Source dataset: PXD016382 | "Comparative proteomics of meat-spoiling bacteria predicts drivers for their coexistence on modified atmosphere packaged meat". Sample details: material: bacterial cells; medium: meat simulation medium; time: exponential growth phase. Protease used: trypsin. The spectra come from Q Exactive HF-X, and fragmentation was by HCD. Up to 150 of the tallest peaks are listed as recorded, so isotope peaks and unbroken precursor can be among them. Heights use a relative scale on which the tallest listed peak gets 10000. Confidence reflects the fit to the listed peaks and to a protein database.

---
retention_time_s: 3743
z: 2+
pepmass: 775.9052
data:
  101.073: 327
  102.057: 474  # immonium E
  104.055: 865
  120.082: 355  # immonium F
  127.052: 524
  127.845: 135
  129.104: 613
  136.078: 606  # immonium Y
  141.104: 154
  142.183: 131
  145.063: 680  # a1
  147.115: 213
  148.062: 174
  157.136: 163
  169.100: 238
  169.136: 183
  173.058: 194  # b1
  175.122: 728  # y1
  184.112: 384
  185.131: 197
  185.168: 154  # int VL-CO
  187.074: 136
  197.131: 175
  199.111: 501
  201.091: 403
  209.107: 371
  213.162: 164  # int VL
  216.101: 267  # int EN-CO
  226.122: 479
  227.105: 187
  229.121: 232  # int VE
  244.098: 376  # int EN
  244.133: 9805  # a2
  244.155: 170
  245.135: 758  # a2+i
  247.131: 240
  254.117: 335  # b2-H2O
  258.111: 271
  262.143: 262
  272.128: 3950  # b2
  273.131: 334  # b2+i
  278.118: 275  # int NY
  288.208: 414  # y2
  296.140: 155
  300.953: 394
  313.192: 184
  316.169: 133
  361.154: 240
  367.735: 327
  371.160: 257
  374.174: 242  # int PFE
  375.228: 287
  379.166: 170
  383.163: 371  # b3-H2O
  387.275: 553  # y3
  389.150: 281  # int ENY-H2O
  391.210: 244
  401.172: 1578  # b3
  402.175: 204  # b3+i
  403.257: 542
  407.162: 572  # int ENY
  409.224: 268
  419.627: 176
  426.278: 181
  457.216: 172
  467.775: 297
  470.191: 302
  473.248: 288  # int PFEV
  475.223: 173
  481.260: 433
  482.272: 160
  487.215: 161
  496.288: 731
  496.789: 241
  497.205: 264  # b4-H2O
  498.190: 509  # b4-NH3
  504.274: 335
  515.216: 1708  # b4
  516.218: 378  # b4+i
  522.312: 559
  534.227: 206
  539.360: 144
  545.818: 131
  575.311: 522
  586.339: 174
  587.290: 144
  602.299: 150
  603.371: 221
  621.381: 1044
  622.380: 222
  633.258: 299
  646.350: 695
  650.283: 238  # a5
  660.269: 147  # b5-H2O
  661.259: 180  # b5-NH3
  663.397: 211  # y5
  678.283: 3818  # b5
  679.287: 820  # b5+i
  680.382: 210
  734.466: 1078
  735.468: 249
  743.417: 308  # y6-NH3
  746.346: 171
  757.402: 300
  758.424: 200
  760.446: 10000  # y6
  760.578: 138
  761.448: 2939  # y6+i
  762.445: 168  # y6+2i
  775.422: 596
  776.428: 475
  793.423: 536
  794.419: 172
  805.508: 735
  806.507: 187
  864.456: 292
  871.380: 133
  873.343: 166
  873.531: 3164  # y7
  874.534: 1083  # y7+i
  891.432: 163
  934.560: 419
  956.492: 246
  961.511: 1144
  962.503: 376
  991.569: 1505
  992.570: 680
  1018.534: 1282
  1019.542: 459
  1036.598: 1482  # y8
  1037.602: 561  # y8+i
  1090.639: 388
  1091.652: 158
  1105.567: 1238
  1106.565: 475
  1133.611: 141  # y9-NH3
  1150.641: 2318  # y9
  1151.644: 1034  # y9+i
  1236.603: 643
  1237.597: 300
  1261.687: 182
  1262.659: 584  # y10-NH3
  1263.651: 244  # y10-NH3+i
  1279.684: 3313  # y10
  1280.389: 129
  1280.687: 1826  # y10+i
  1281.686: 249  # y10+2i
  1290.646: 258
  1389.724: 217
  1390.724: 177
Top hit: [Carbamidomethyl]-DVENYIPFEVLR - 85%; other - 15%
PTMs: carbamidomethylation on the N-terminus
Molecular formula: C71H107N17O22
Error: +11.7 ppm
Matched intensity: 64%
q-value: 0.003
Precursor neutral mass: 1549.796 Da
Residues whose order the peaks leave open: F8-E9